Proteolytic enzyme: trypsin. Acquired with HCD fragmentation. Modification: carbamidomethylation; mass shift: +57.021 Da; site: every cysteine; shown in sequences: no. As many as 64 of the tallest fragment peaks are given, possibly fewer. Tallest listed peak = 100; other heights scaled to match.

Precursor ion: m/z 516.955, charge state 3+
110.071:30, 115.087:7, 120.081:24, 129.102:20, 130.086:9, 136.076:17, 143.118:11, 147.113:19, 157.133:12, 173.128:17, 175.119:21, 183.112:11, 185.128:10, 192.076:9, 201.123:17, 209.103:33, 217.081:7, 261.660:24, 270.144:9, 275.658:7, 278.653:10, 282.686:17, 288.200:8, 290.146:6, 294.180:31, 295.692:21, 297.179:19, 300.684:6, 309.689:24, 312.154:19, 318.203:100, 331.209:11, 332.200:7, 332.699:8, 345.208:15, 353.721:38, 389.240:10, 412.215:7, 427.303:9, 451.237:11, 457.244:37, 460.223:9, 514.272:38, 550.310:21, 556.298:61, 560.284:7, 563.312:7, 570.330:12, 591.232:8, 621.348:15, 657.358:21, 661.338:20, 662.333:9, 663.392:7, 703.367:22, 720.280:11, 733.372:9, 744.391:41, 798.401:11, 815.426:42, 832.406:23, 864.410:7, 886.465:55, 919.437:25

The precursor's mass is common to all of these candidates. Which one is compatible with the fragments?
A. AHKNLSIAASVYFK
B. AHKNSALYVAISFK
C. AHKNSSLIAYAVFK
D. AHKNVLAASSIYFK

The answer is D, AHKNVLAASSIYFK. Matching b and y ions: 5 for A, 5 for B, 4 for C and 14 for D.

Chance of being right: 99%
Explained peaks:
110.071,imm. H
120.081,imm. F
129.102,y1-H2O
130.086,y1-NH3
136.076,imm. Y
147.113,y1
209.103,b2
275.658,b5^2
294.180,y2
332.200,b6^2
451.237,b4
457.244,y3
550.310,b5
570.330,y4
657.358,y5
663.392,b6
744.391,y6
798.401,y7-NH3
815.426,y7
886.465,y8